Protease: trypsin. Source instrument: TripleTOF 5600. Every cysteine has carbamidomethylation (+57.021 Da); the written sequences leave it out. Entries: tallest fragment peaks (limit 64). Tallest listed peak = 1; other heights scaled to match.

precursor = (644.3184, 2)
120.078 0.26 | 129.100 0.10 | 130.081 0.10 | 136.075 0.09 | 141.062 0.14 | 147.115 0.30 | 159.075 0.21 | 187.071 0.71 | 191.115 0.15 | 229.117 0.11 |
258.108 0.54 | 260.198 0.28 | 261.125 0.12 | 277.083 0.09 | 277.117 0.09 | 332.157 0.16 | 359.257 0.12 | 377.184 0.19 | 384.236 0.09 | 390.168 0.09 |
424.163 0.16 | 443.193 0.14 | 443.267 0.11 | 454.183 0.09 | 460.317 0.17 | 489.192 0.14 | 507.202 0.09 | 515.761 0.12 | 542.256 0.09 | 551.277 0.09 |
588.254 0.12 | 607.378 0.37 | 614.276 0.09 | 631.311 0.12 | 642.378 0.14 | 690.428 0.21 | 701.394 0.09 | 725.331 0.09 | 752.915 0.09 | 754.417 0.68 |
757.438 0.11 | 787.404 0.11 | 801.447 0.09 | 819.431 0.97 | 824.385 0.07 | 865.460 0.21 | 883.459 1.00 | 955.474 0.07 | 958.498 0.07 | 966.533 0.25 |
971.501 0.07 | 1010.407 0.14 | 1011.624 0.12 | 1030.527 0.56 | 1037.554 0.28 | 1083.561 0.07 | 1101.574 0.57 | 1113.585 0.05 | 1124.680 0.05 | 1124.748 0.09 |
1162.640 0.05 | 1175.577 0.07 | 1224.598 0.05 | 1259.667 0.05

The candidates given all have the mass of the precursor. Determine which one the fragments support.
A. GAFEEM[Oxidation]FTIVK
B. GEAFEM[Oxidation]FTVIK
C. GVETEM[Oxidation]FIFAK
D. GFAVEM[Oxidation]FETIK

Result: B, GEAFEM[Oxidation]FTVIK.

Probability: 99%
Peak identities:
ion	m/z
imm. F	120.078
y1	147.115
a2	159.075
b2	187.071
b3	258.108
y2	260.198
internal EM[Oxidation]	277.083
internal FE	277.117
y4	460.317
y8²⁺	515.761
y9²⁺	551.277
y5	607.378
y6	754.417
y7-H2O	865.460
y7	883.459
y8-CH4SO	966.533
y8	1030.527
y9-H2O	1083.561
y9	1101.574